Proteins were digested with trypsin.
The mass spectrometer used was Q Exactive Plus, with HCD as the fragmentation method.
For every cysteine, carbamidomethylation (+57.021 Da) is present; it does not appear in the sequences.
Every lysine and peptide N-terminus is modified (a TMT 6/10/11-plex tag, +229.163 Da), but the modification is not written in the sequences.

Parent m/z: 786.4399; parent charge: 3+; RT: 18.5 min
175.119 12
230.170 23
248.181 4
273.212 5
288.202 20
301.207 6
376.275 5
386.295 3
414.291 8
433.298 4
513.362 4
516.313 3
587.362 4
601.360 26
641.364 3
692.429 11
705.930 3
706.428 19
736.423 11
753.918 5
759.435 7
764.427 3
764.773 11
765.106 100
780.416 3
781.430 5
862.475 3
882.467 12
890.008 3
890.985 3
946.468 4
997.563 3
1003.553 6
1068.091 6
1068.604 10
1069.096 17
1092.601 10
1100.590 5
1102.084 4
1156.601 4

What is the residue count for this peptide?
The peptide is 17 residues long.

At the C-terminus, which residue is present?
It is arginine (R).

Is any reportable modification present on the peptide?
Yes, it bears oxidation on M12.

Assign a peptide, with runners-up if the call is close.
AIVNCGKPIPGM[Oxidation]EVEIR
Probability: 0.98

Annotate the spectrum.
| m/z | ion |
|---|---|
| 175.119 | y1 |
| 230.170 | whole tag |
| 273.212 | a1 |
| 288.202 | y2 |
| 301.207 | b1 |
| 386.295 | a2 |
| 414.291 | b2 |
| 513.362 | b3 |
| 516.313 | y4 |
| 601.360 | b7^2 |
| 706.428 | b9^2 |
| 765.106 | prec-CH4SO^3 |
| 882.467 | y8-CH4SO |
| 946.468 | y8 |
| 1092.601 | y10-CH4SO |
| 1156.601 | y10 |

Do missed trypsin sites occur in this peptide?
No.

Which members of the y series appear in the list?
y1, y2, y4, y8 and y10.

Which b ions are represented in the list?
b1, b2, b3, b7 and b9.